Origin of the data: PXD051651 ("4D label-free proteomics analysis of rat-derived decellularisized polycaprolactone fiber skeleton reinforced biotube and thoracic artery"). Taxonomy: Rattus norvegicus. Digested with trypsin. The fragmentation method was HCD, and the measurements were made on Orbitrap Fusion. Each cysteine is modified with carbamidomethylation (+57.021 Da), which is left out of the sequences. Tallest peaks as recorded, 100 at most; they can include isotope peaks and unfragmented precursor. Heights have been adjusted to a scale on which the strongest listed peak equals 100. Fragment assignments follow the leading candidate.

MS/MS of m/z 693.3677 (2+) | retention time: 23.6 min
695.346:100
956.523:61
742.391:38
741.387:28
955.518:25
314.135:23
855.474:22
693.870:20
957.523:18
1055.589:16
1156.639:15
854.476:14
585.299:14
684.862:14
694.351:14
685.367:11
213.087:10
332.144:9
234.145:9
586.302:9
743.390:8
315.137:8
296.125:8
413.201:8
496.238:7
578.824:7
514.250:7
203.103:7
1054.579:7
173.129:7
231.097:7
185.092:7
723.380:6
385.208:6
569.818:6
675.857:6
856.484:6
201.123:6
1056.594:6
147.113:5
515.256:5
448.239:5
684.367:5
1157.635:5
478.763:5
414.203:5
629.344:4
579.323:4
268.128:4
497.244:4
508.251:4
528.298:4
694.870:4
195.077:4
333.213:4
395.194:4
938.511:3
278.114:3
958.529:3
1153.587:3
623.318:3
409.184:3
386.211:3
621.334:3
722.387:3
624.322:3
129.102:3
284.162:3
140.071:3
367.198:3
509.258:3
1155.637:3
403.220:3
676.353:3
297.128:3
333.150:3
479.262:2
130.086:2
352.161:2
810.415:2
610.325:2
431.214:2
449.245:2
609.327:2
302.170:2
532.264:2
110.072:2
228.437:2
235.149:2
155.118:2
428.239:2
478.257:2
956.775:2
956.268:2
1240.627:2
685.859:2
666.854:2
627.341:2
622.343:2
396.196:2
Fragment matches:
y1 +K	147.113
y2 +S	234.145
y3 +V	333.213
y4 +D	448.239
y5 +H	585.299
y6 +V	684.367
y7 +G	741.387
y8 +L	854.476
y9 +T	955.518
y10 +V	1054.579
y11 +T	1155.637
b2 +ET	231.097
b3 +T	332.144
b4 +V	431.214
b5 +T	532.264
y1-H2O	129.102
y1-NH3	130.086
y7-H2O	723.380
b2-H2O	213.087
b3-H2O	314.135
b4-H2O	413.201
b5-H2O	514.250
b6-H2O	627.341
a2	203.103
a4	403.220
internal-TTV-H2O	284.162
internal-TTV	302.170
internal-VHD	352.161
internal-GVHD	409.184
imm. H	110.072
y2 13C	235.149
b3-H2O 13C	315.137
b3 13C	333.150
b4-H2O 13C	414.203
y4 13C	449.245
y5 13C	586.302
Top hit: ETTVTLGVHDVSK
Confidence: very strong
Modified residues: none
Calculated mass: 1384.7198 Da
Matched intensity: 32%
Cleavages seen: 11 of 12
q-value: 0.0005
Protein: Mast cell protease 1 (Mcpt1, P09650)
Residues: 70-82
Species: Rattus norvegicus
Precursor neutral mass: 1384.721 Da
Residues the ladder does not order: E1-T2